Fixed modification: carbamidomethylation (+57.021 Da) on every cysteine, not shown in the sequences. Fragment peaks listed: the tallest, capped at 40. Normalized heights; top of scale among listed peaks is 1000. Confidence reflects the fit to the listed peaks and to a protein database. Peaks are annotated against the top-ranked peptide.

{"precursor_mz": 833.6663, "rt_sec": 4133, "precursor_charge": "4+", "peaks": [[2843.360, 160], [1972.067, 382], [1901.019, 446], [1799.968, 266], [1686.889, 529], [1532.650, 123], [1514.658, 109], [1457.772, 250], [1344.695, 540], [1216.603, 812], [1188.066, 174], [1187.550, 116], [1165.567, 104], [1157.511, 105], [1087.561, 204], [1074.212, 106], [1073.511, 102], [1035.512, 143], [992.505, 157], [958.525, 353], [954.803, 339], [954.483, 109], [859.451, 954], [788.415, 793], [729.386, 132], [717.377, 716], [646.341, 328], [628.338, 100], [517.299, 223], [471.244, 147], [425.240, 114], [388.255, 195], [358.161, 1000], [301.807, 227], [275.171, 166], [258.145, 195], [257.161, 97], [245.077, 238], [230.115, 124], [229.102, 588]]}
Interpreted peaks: {"275.171": "y2", "388.255": "y3", "517.299": "y4", "646.341": "y5", "717.377": "y6", "788.415": "y7", "859.451": "y8", "958.525": "y9", "1087.561": "y10", "1216.603": "y11", "1344.695": "y12", "1457.772": "y13", "729.386": "y13^2+", "1686.889": "y15", "1799.968": "y16", "1901.019": "y17", "1972.067": "y18", "954.483": "y26^3+", "1073.511": "y29^3+", "358.161": "b3", "471.244": "b4", "1532.650": "b14", "1187.550": "b21^2+", "257.161": "y2-H2O", "258.145": "y2-NH3", "628.338": "y5-H2O", "2843.360": "y26-H2O", "1514.658": "b14-H2O", "230.115": "TQ internal", "245.077": "DE internal"}
Suggested sequence: IDELSNDSKDNEATITQLKEEVAAAEELQK (prob. 99%)
PTMs: none | Share of listed intensity explained: 83% | Cleavages seen: 19 of 29 | Protein match: Uncharacterized protein (SMACR_03465, A0A8S8ZXP4) | Precursor neutral mass: 3330.636 Da

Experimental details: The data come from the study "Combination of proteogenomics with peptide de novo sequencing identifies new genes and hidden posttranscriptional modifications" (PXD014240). Organism of origin: Sordaria macrospora. Sample details: strain: R19027 (wild type); genotype: wild type; genome: PRJNA391581; material: mycelium; time: 7 days; medium: BMM liquid medium; method: trypsin digestion, pH 8. The peptides result from digestion with trypsin.